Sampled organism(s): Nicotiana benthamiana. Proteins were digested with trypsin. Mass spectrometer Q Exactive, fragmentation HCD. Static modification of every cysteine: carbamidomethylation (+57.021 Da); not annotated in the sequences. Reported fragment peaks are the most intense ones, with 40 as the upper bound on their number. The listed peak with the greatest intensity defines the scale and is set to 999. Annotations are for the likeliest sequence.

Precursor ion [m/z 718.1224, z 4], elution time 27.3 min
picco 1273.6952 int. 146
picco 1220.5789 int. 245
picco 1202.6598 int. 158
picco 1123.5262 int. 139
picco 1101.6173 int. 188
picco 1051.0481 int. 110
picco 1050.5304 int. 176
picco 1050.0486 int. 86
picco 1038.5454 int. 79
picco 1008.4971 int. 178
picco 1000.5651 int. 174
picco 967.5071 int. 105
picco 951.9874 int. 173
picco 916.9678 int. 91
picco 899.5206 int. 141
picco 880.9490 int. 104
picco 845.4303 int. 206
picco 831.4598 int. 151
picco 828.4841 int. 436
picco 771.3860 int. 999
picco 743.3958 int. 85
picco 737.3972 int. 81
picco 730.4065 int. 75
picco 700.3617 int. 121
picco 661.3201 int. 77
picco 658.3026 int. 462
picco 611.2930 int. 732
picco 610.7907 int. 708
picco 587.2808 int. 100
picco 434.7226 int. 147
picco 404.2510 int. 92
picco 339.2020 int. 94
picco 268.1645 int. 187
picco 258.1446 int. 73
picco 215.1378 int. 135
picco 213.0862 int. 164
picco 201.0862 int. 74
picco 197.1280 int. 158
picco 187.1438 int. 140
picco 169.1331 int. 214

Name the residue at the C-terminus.
It is lysine (K).

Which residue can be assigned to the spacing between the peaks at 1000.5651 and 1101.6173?
They sit 101.0522 apart, and that matches threonine (T) (residue mass 101.0477).

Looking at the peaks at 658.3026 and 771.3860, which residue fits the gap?
It works out to 113.0834, which fits leucine or isoleucine (L/I) (residue mass 113.0841).

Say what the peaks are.
ion	m/z
y3 +KEK	404.25
y7	828.48
y8 +A	899.52
y9 +T	1000.57
y10 +T	1101.62
y11 +T	1202.66
y12 +A	1273.70
y14(2+) +AE	737.40
y16(2+) +SE	845.43
y17(2+) +A	880.95
y19(2+) +AA	951.99
y21(2+) +PV	1050.05
y21(3+)	700.36
b2 +KE	258.14
b6	658.30
b7 +I	771.39
b8(2+) +P	434.72
b9 +V	967.51
b10 +A	1038.55
a7	743.40
int(PV-CO)	169.13
int(PV)	197.13
int(EA)	201.09
int(PVA)	268.16
int(PVAA)	339.20

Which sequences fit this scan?
KEEEAAIPVAAASEAEATTTAPVEVKEK
Est. probability: 99%
Competing matches: none found
Looks chimeric with: LTPDYDALDVANK, 2+, precursor 717.86. Ions: b2 215.14, y7 730.41, y9 1008.50, y10 1123.53, y11 1220.58